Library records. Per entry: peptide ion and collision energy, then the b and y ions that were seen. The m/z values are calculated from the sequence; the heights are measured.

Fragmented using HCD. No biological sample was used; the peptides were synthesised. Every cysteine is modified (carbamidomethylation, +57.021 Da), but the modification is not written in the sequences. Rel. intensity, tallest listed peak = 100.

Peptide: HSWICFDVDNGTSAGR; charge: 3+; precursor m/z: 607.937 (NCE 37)
175.119 ... 44 y1
225.098 ... 80 b2
232.140 ... 17 y2
303.178 ... 29 y3
342.650 ... 5 b5²⁺
390.210 ... 69 y4
411.178 ... 74 b3
491.257 ... 37 y5
524.262 ... 100 b4
548.279 ... 77 y6
662.322 ... 98 y7
666.277 ... 11 b11²⁺
684.292 ... 59 b5
760.317 ... 58 b13²⁺
777.349 ... 100 y8
831.361 ... 8 b6
876.417 ... 24 y9
946.388 ... 69 b7
991.444 ... 13 y10
1138.512 ... 5 y11
1160.483 ... 5 b9

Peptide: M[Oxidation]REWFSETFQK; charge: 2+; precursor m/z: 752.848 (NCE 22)
147.113 ... 94 y1
275.171 ... 85 y2
304.144 ... 15 b2
422.240 ... 55 y3
433.186 ... 23 b3
491.708 ... 8 b7²⁺
523.287 ... 100 y4
542.232 ... 35 b8²⁺
615.766 ... 16 b9²⁺
619.266 ... 18 b4
652.330 ... 12 y5
679.330 ... 5 y10²⁺
679.795 ... 43 b10²⁺
739.362 ... 32 y6
766.334 ... 41 b5
853.366 ... 15 b6
886.430 ... 10 y7
982.409 ... 77 b7
1072.510 ... 10 y8
1083.456 ... 48 b8
1201.552 ... 9 y9
1230.525 ... 74 b9
1358.583 ... 67 b10

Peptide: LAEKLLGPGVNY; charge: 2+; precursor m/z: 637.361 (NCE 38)
182.081 ... 90 y1
185.128 ... 100 b2
296.124 ... 96 y2
314.171 ... 39 b3
395.193 ... 4 y3
411.758 ... 1 b8²⁺
442.266 ... 47 b4
549.267 ... 33 y5
555.350 ... 75 b5
606.288 ... 24 y6
668.434 ... 31 b6
719.372 ... 3 y7
725.456 ... 26 b7
822.508 ... 2 b8
879.530 ... 28 b9
978.598 ... 9 b10
1089.594 ... 4 y10
1092.641 ... 1 b11
1160.631 ... 2 y11

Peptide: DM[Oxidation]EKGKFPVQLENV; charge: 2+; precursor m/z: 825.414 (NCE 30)
118.086 ... 10 y1
232.129 ... 100 y2
263.070 ... 93 b2
361.172 ... 25 y3
392.112 ... 59 b3
426.700 ... 4 b7²⁺
474.256 ... 25 y4
475.226 ... 4 b8²⁺
520.207 ... 15 b4
524.760 ... 16 b9²⁺
577.229 ... 13 b5
588.790 ... 45 b10²⁺
602.314 ... 27 y5
629.861 ... 6 y11²⁺
645.332 ... 67 b11²⁺
694.383 ... 7 y12²⁺
705.324 ... 44 b6
709.853 ... 95 b12²⁺
766.874 ... 59 b13²⁺
798.436 ... 56 y7
852.392 ... 78 b7
945.504 ... 19 y8
949.445 ... 7 b8
1048.513 ... 34 b9
1073.599 ... 4 y9
1130.620 ... 33 y10
1176.572 ... 26 b10
1258.715 ... 9 y11
1289.656 ... 12 b11
1387.758 ... 5 y12
1418.698 ... 3 b12

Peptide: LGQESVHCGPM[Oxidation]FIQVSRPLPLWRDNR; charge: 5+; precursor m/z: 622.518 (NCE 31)
171.113 ... 46 b2
175.119 ... 18 y1
289.162 ... 100 y2
299.171 ... 17 b3
428.214 ... 8 b4
456.206 ... 5 b8²⁺
535.299 ... 3 y8²⁺
546.306 ... 14 y13³⁺
583.825 ... 8 y9²⁺
584.001 ... 13 y14³⁺
614.314 ... 11 b6
633.023 ... 25 y15³⁺
682.035 ... 8 y16³⁺
714.386 ... 21 y17³⁺
733.393 ... 51 y18³⁺
746.369 ... 18 y5
751.373 ... 5 b7
786.737 ... 42 y19³⁺
818.955 ... 13 y13²⁺
832.423 ... 22 y20³⁺

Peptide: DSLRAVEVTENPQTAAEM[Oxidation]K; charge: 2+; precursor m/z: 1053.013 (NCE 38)
147.113 ... 14 y1
294.148 ... 34 y2
423.191 ... 11 y3
472.251 ... 9 b4
494.228 ... 19 y4
543.289 ... 7 b5
565.265 ... 9 y5
607.804 ... 6 b11²⁺
642.357 ... 14 b6
656.331 ... 8 b12²⁺
666.313 ... 11 y6
720.360 ... 2 b13²⁺
770.884 ... 3 b14²⁺
771.400 ... 42 b7
870.468 ... 37 b8
891.424 ... 9 y8
971.516 ... 13 b9
1005.467 ... 2 y9
1100.558 ... 46 b10
1214.601 ... 100 b11
1439.713 ... 11 b13
1540.760 ... 7 b14
1611.797 ... 2 b15

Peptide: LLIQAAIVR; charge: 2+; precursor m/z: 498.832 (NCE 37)
175.119 ... 25 y1
227.175 ... 61 b2
229.658 ... 1 y4²⁺
274.187 ... 10 y2
329.206 ... 1 y6²⁺
340.259 ... 2 b3
385.748 ... 1 y7²⁺
387.271 ... 7 y3
442.290 ... 1 y8²⁺
458.309 ... 24 y4
468.318 ... 1 b4
529.346 ... 80 y5
539.355 ... 1 b5
610.392 ... 1 b6
657.404 ... 100 y6
770.488 ... 84 y7
883.572 ... 11 y8

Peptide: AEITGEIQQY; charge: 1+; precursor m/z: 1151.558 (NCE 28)
182.081 ... 12 y1
201.087 ... 9 b2
310.140 ... 25 y2
314.171 ... 14 b3
415.219 ... 18 b4
438.198 ... 22 y3
472.240 ... 15 b5
551.282 ... 12 y4
601.283 ... 100 b6
714.367 ... 53 b7
737.346 ... 4 y6
838.394 ... 11 y7
842.425 ... 28 b8
951.478 ... 8 y8
970.484 ... 26 b9

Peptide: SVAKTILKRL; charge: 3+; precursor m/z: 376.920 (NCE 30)
132.102 ... 3 y1
187.108 ... 19 b2
208.653 ... 1 y3²⁺
258.145 ... 4 b3
265.195 ... 4 y4²⁺
288.203 ... 7 y2
321.737 ... 1 y5²⁺
372.261 ... 16 y6²⁺
416.298 ... 36 y3
436.308 ... 23 y7²⁺
471.827 ... 81 y8²⁺
487.287 ... 4 b5
521.361 ... 9 y9²⁺
529.382 ... 51 y4
600.372 ... 3 b6
642.466 ... 38 y5
743.514 ... 100 y6
871.609 ... 3 y7

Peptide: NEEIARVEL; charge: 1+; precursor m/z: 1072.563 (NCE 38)
244.093 ... 88 b2
373.135 ... 100 b3
486.219 ... 20 b4
516.314 ... 5 y4
587.351 ... 16 y5
700.435 ... 22 y6
713.358 ... 23 b6
829.478 ... 15 y7
941.469 ... 11 b8